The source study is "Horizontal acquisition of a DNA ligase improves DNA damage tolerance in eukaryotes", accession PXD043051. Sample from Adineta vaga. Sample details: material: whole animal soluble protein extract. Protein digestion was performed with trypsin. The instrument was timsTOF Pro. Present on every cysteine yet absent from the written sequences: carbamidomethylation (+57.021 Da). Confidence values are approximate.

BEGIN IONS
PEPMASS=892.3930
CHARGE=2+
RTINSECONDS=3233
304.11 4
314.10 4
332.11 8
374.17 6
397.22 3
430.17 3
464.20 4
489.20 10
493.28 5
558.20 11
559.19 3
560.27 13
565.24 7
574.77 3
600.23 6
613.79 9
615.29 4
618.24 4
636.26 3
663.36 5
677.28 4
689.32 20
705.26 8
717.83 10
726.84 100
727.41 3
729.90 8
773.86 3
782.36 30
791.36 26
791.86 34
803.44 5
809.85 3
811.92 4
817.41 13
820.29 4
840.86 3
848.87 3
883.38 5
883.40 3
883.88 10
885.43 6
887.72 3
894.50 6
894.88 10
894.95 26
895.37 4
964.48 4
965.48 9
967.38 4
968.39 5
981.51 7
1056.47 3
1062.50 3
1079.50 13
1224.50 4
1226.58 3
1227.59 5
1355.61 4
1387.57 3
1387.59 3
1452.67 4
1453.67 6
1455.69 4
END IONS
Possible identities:
* SDEPEFDFKEYYSK | 99%
Modified residues: none; Monoisotopic mass: 1782.7625 Da; Error: +5.0 ppm; Backbone bonds with an ion: 11 of 13; Measured neutral mass: 1782.771 Da; Order not fixed by the main ion series: Y12-K14
Peak annotations: 726.84: y11²⁺, 791.86: y12²⁺ 13C, 782.36: y12-H2O²⁺, 791.36: y12²⁺, 689.32: y5, 560.27: y4, 1079.50: y8, 817.41: y6, 558.20: b5, 717.83: y11-H2O²⁺, 489.20: internal-PEFD, 883.88: prec-NH3²⁺, 613.79: y9²⁺, 332.11: b3, 705.26: b6, 1453.67: y11 13C, 374.17: internal-PEF, 883.38: prec-H2O²⁺, 1227.59: y9 13C, 968.39: b8 13C, 1224.50: b10, 1452.67: y11, 314.10: b3-H2O, 964.48: y7, 967.38: b8, 820.29: b7, 1355.61: y10, 304.11: a3, 397.22: y3, 1387.57: b11, 1226.58: y9, 848.87: y13²⁺